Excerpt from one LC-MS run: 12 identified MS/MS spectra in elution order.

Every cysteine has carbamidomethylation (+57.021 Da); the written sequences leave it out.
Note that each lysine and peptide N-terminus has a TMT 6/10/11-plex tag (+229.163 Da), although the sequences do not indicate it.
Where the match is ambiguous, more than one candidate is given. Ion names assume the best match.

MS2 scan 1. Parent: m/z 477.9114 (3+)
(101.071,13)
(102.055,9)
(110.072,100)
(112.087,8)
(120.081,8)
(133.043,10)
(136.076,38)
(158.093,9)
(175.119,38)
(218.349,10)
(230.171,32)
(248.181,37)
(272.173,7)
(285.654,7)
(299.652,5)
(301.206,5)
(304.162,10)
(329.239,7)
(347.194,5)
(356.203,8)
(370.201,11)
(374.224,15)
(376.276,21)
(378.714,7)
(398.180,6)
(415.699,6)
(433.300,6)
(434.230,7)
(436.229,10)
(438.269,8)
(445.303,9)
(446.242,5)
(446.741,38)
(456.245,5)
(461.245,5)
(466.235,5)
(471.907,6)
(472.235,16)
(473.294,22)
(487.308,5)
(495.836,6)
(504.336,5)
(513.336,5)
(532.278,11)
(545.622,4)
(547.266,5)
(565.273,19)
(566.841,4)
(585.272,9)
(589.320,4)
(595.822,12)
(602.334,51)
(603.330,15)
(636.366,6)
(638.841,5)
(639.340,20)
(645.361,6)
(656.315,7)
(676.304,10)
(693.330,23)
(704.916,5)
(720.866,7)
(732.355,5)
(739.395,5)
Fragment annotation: 175.12 -> y1; 436.23 -> y3; 565.27 -> y4; 693.33 -> y5; 415.70 -> y6(2+); 329.24 -> b1; 487.31 -> b3; 602.33 -> b4; 739.40 -> b5; 370.20 -> b5(2+); 434.23 -> b6(2+); 158.09 -> y1-NH3; 547.27 -> y4-H2O; 676.30 -> y5-NH3; 471.91 -> parent-H2O(3+); 472.24 -> parent-NH3(3+); 101.07 -> Q immonium; 102.06 -> E immonium; 110.07 -> H immonium; 112.09 -> R-NH3 immonium; 120.08 -> F immonium; 230.17 -> intact tag
Ranked matches:
  VTGDHQENFR, probability 99%
Mods: only the fixed ones; Calculated mass: 1430.7105 Da; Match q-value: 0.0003; Residues whose order the peaks leave open: T2-G3, N8-F9

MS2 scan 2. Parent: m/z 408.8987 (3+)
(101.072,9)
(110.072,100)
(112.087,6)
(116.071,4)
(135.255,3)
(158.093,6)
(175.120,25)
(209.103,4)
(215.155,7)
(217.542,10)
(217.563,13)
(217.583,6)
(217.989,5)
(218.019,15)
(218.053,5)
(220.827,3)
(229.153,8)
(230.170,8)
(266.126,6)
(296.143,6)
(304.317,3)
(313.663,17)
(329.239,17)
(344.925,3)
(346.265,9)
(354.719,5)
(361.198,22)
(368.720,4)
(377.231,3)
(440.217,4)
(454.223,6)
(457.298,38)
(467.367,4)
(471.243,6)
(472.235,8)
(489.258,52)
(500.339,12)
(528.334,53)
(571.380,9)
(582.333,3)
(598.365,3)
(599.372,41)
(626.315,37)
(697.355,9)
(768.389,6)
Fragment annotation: 175.12 -> y1; 361.20 -> y2; 489.26 -> y3; 626.32 -> y4; 313.66 -> y4(2+); 697.36 -> y5; 768.39 -> y6; 329.24 -> b1; 457.30 -> b2; 528.33 -> b3; 599.37 -> b4; 368.72 -> b5(2+); 158.09 -> y1-NH3; 472.24 -> y3-NH3; 440.22 -> y7-NH3(2+); 500.34 -> a3; 571.38 -> a4; 209.10 -> internal AH; 266.13 -> internal HQ; 101.07 -> Q immonium; 110.07 -> H immonium; 112.09 -> R-NH3 immonium; 230.17 -> intact tag
Ranked matches:
  VQAAHQWR, probability 99%
Mods: only the fixed ones; Calculated mass: 1223.6726 Da; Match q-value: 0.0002; Residues whose order the peaks leave open: none

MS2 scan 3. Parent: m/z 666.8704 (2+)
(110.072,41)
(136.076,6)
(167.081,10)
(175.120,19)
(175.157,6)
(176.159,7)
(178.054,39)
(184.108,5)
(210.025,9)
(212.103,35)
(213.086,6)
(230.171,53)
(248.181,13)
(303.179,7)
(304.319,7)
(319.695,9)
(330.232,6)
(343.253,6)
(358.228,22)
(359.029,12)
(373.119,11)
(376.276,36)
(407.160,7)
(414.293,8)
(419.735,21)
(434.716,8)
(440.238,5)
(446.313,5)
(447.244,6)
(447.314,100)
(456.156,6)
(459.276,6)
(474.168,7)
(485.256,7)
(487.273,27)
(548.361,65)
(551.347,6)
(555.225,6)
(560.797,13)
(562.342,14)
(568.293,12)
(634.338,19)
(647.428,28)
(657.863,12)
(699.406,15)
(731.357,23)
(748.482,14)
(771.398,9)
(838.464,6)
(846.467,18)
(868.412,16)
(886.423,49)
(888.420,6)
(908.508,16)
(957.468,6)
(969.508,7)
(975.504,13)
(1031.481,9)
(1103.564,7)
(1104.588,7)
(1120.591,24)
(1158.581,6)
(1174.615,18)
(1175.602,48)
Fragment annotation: 376.28 -> y1; 447.31 -> y2; 562.34 -> y3; 699.41 -> y4; 846.47 -> y5; 975.50 -> y6; 358.23 -> b1; 487.27 -> b2; 634.34 -> b3; 771.40 -> b4; 886.42 -> b5; 957.47 -> b6; 868.41 -> b5-H2O; 434.72 -> b5-H2O(2+); 330.23 -> a1; 459.28 -> a2; 657.86 -> parent-H2O(2+); 110.07 -> H immonium; 230.17 -> intact tag
Ranked matches:
  QEFHDAK, probability 99%
Mods: only the fixed ones; Calculated mass: 1331.7239 Da; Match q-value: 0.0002; Residues whose order the peaks leave open: none
Probably co-isolated: LAHSAEMYHYQHQR (3+), giving 175.12 -> y1; 303.18 -> y2; 414.29 -> b2; 440.24 -> y3; 551.35 -> b3; 568.29 -> y4; 731.36 -> y5; 838.46 -> b6; 969.51 -> b7; 1031.48 -> y7

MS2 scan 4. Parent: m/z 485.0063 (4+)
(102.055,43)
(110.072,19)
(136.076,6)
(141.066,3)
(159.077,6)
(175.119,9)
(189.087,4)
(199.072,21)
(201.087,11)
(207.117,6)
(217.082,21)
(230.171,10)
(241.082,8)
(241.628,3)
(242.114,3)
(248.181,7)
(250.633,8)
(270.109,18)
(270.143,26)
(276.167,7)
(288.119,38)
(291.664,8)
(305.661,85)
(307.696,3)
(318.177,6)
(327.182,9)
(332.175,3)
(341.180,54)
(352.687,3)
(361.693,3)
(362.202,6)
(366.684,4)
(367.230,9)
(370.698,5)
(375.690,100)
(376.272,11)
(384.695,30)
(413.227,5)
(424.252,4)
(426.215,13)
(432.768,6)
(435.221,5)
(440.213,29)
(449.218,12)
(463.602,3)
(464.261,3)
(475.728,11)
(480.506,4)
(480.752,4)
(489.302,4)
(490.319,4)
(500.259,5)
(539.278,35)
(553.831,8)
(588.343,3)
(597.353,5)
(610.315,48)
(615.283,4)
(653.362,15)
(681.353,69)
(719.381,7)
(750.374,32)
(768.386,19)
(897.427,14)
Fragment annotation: 175.12 -> y1; 276.17 -> y2; 413.23 -> y3; 207.12 -> y3(2+); 500.26 -> y4; 250.63 -> y4(2+); 615.28 -> y5; 307.70 -> b3(2+); 432.77 -> b5(2+); 553.83 -> b7(2+); 597.35 -> b8(2+); 719.38 -> b10(2+); 241.63 -> y4-H2O(2+); 424.25 -> b5-NH3(2+); 588.34 -> b8-H2O(2+); 480.51 -> parent-H2O(4+); 480.75 -> parent-NH3(4+); 102.06 -> E immonium; 110.07 -> H immonium; 230.17 -> intact tag
Ranked matches:
  LRDHLLESEDSHTR, probability 90%
Mods: only the fixed ones; Calculated mass: 1935.9965 Da; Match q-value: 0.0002; Residues whose order the peaks leave open: L1-D3, H4-L5, L6-E7

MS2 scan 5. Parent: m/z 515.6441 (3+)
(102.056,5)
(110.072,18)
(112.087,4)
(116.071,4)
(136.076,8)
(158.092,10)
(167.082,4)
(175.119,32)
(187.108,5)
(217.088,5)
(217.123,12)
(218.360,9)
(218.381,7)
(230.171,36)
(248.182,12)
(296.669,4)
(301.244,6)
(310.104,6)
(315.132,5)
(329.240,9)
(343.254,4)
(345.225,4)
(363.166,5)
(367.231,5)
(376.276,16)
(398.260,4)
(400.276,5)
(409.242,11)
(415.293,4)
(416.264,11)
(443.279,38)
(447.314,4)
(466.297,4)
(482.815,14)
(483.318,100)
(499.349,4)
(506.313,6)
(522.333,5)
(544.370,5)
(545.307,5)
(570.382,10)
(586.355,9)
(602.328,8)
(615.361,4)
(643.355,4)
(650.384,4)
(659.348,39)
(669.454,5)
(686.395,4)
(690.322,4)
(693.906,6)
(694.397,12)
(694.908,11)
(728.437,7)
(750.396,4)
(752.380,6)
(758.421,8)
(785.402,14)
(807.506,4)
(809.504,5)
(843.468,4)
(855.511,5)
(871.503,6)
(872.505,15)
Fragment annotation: 175.12 -> y1; 615.36 -> y5; 728.44 -> y6; 843.47 -> y7; 409.24 -> b3(2+); 522.33 -> b5(2+); 586.36 -> b6(2+); 650.38 -> b7(2+); 158.09 -> y1-NH3; 112.09 -> R-NH3 immonium; 230.17 -> intact tag
Ranked matches:
  KDDLLQQAR, probability 90%
Mods: only the fixed ones; Calculated mass: 1543.9088 Da; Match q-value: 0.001; Residues whose order the peaks leave open: K1-D2

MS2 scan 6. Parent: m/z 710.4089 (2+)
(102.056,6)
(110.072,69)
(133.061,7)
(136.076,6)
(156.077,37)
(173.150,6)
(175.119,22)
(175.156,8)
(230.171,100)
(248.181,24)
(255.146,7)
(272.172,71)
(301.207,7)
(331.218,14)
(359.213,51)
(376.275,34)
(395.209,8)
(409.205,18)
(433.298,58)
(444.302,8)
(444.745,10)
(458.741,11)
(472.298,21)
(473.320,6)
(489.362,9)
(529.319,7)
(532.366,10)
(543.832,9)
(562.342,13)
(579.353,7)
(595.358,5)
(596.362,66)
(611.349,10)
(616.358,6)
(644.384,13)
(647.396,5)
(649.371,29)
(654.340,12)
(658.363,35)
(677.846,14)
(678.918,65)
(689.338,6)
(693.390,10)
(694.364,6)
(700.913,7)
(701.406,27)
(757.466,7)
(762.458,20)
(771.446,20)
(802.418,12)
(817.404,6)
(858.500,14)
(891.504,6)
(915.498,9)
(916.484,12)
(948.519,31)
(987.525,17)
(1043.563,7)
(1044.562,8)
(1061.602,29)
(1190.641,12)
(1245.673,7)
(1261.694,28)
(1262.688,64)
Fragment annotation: 376.28 -> y1; 433.30 -> y2; 562.34 -> y3; 649.37 -> y4; 762.46 -> y5; 891.50 -> y6; 948.52 -> y7; 1061.60 -> y8; 359.21 -> b1; 472.30 -> b2; 529.32 -> b3; 658.36 -> b4; 771.45 -> b5; 987.53 -> b7; 331.22 -> a1; 444.30 -> a2; 701.41 -> parent-H2O(2+); 102.06 -> E immonium; 230.17 -> intact tag
Ranked matches:
  ELGELSEGK, probability 99%
Mods: only the fixed ones; Calculated mass: 1418.8023 Da; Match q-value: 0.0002; Residues whose order the peaks leave open: none

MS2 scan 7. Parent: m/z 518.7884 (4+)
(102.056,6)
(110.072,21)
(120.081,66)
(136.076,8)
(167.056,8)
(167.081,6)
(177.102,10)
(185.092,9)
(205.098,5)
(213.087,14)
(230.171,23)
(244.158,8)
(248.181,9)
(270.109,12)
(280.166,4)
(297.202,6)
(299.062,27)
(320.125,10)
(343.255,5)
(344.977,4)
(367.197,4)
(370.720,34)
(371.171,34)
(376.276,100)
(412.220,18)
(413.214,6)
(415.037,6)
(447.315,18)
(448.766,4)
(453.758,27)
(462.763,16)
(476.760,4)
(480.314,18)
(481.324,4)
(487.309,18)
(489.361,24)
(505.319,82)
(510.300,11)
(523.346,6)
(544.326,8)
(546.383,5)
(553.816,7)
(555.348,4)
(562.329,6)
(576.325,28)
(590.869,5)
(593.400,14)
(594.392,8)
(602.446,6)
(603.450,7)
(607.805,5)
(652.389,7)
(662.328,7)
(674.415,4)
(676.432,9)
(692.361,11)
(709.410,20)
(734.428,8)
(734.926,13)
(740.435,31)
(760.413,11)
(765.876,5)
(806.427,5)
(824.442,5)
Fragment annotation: 376.28 -> y1; 505.32 -> y2; 652.39 -> y3; 709.41 -> y4; 824.44 -> y5; 343.26 -> b1; 480.31 -> b2; 593.40 -> b3; 297.20 -> b3(2+); 740.44 -> b4; 370.72 -> b4(2+); 462.76 -> b6(2+); 576.33 -> b8(2+); 487.31 -> y2-H2O; 244.16 -> y2-H2O(2+); 806.43 -> y5-H2O; 676.43 -> b4-CH4SO; 453.76 -> b6-H2O(2+); 510.30 -> b7-H2O(2+); 167.08 -> internal PS-H2O; 177.10 -> internal GF-CO; 185.09 -> internal PS; 205.10 -> internal GF; 213.09 -> internal PD; 270.11 -> internal PDG; 320.13 -> internal DGF; 412.22 -> internal PSLN; 102.06 -> E immonium; 110.07 -> H immonium; 120.08 -> F immonium; 230.17 -> intact tag
Ranked matches:
  IHIM[+15.9949]PSLNPDGFEK, probability 99%
Mods: oxidation on M4; Calculated mass: 2071.1178 Da; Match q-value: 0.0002; Residues whose order the peaks leave open: P5-S6, L7-N8

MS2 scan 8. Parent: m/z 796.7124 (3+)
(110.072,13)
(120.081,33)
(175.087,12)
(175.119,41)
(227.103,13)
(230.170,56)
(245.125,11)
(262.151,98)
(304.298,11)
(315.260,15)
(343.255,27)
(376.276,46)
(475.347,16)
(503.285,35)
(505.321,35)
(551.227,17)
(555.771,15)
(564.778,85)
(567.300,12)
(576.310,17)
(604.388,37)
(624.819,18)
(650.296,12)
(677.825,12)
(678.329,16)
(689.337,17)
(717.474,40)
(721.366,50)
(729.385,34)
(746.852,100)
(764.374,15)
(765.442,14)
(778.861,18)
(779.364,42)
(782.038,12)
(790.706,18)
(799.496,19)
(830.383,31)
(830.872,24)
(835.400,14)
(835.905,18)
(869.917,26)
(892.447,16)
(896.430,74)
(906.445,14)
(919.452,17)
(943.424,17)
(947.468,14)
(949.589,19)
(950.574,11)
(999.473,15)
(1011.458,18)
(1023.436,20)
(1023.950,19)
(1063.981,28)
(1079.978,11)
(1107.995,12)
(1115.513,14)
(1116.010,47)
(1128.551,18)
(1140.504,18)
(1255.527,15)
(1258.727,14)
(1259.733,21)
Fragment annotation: 175.12 -> y1; 262.15 -> y2; 551.23 -> y4; 650.30 -> y5; 896.43 -> y7; 1011.46 -> y8; 1140.50 -> y9; 1255.53 -> y10; 830.38 -> y13(2+); 943.42 -> y15(2+); 1023.44 -> y16(2+); 343.26 -> b1; 503.29 -> b2; 729.39 -> b4; 567.30 -> b7(2+); 624.82 -> b8(2+); 689.34 -> b9(2+); 746.85 -> b10(2+); 869.92 -> b12(2+); 919.45 -> b13(2+); 999.47 -> b14(2+); 1063.98 -> b15(2+); 245.13 -> y2-NH3; 779.36 -> y6-H2O; 315.26 -> a1; 790.71 -> parent-H2O(3+); 227.10 -> internal PE; 120.08 -> F immonium; 230.17 -> intact tag
Ranked matches:
  LCPETFRDEDVFVCESR, probability 99%
Mods: only the fixed ones; Calculated mass: 2387.1089 Da; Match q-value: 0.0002; Residues whose order the peaks leave open: P3-E4, T5-R7, V11-F12

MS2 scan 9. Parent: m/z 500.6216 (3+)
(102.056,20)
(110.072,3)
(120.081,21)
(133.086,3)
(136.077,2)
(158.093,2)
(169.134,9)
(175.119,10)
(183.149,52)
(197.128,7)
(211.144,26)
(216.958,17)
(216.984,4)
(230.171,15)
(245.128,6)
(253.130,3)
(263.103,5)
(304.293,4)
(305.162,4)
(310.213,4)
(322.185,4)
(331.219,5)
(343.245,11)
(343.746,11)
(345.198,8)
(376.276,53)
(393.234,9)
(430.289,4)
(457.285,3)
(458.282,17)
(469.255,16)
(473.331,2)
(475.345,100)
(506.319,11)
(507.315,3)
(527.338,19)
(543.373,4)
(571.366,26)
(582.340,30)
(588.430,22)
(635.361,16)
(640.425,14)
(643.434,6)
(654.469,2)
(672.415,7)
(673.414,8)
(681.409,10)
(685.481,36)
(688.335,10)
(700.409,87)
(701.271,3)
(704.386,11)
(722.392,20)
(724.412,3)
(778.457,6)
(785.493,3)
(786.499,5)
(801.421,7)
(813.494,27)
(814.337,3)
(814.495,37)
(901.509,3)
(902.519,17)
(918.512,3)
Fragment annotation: 175.12 -> y1; 322.19 -> y2; 469.26 -> y3; 582.34 -> y4; 681.41 -> y5; 778.46 -> y6; 393.23 -> b1; 506.32 -> b2; 635.36 -> b3; 722.39 -> b4; 918.51 -> b6; 158.09 -> y1-NH3; 305.16 -> y2-NH3; 704.39 -> b4-H2O; 102.06 -> E immonium; 120.08 -> F immonium; 136.08 -> Y immonium; 230.17 -> intact tag
Ranked matches:
  YIESPVLFFR, probability 99%
Mods: only the fixed ones; Calculated mass: 1498.8387 Da; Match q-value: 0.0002; Residues whose order the peaks leave open: none

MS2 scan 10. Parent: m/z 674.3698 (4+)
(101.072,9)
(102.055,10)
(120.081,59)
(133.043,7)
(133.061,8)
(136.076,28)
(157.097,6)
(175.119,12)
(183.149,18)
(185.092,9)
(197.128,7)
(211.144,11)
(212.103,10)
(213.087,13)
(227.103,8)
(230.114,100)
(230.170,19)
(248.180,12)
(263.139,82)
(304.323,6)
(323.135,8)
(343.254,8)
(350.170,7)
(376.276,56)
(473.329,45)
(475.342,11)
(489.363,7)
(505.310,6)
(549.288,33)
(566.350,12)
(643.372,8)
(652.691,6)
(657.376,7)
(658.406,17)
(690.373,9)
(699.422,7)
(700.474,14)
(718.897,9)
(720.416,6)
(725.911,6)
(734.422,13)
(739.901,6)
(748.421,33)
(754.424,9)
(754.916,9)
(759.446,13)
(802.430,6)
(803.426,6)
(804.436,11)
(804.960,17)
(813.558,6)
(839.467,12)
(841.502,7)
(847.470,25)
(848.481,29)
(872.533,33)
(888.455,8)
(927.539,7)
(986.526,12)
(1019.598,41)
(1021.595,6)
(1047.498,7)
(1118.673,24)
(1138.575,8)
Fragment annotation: 376.28 -> y1; 505.31 -> y2; 718.90 -> y10(2+); 754.42 -> y11(2+); 847.47 -> y13(2+); 803.43 -> y19(3+); 549.29 -> b3; 888.46 -> b6; 101.07 -> Q immonium; 102.06 -> E immonium; 120.08 -> F immonium; 230.17 -> intact tag
Ranked matches:
  GFDPNQISVATLLFEGDREK, probability 90%
Mods: only the fixed ones; Calculated mass: 2693.4430 Da; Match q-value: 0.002; Residues whose order the peaks leave open: F2-D3, P4-Q6, S8-V9, T11-R18

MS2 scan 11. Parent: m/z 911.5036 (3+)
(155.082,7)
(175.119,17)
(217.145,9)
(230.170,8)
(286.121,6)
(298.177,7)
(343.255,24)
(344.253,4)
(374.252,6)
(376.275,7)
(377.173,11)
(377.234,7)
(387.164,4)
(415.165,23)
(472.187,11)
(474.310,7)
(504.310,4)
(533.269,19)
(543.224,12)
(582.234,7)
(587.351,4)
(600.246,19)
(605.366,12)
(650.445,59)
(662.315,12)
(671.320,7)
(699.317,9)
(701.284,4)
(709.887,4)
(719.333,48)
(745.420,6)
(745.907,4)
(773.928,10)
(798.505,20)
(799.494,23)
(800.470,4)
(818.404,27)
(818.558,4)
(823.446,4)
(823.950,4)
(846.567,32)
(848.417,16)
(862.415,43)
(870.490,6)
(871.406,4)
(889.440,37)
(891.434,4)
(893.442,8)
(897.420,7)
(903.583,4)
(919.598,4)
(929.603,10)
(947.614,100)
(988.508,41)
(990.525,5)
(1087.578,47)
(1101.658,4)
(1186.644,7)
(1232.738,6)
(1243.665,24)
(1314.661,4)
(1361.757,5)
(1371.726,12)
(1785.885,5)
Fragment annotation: 175.12 -> y1; 533.27 -> y5; 662.32 -> y6; 719.33 -> y7; 818.40 -> y8; 889.44 -> y9; 988.51 -> y10; 1087.58 -> y11; 1186.64 -> y12; 1243.67 -> y13; 1371.73 -> y15; 1785.89 -> y19; 893.44 -> y19(2+); 343.26 -> b1; 650.45 -> b4; 846.57 -> b6; 947.61 -> b7; 1232.74 -> b10; 929.60 -> b7-H2O; 155.08 -> internal PG; 286.12 -> internal PGM; 298.18 -> internal PVT; 415.17 -> internal PGME; 472.19 -> internal PGMEG; 543.22 -> internal PGMEGA; 605.37 -> internal PPLPVT; 230.17 -> intact tag
Ranked matches:
  LPPLPVTPGMEGAGVVVAVGEGVSDR, probability 99%
Mods: only the fixed ones; Calculated mass: 2731.4781 Da; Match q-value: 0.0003; Residues whose order the peaks leave open: P2-L4, P5-V6, P8-M10, G12-A13, G22-D25

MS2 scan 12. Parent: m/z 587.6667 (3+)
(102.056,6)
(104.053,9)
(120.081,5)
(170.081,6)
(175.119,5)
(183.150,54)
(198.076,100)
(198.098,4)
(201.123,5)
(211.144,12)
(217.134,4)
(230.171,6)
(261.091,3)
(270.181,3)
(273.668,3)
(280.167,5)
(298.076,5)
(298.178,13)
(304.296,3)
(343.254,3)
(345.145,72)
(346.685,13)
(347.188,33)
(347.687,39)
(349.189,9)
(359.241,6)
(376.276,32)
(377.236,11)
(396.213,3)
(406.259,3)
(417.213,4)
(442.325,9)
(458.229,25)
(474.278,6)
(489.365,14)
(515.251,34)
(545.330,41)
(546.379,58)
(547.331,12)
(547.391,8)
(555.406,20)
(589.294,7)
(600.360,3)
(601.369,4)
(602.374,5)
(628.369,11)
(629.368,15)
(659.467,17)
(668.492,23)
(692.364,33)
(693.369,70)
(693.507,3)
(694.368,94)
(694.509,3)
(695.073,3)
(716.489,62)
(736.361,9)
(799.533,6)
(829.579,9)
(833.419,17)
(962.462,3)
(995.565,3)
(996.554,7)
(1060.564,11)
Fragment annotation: 175.12 -> y1; 359.24 -> y3; 589.29 -> y5; 736.36 -> y6; 833.42 -> y7; 417.21 -> y7(2+); 962.46 -> y8; 343.25 -> b1; 442.33 -> b2; 555.41 -> b3; 668.49 -> b4; 799.53 -> b5; 102.06 -> E immonium; 104.05 -> M immonium; 120.08 -> F immonium; 230.17 -> intact tag
Ranked matches:
  LVILMEPFDDALR, probability 90%
Mods: only the fixed ones; Calculated mass: 1759.9745 Da; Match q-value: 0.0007; Residues whose order the peaks leave open: A11-L12

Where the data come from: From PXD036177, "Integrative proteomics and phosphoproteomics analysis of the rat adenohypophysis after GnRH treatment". Taxonomy: Rattus norvegicus. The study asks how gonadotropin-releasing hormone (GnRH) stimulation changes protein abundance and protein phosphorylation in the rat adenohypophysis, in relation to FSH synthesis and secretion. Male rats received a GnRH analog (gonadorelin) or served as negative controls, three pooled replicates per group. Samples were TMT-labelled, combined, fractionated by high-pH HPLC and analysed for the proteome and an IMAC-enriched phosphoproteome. Protease used: trypsin. Acquisition details: instrument Q Exactive HF, fragmentation HCD.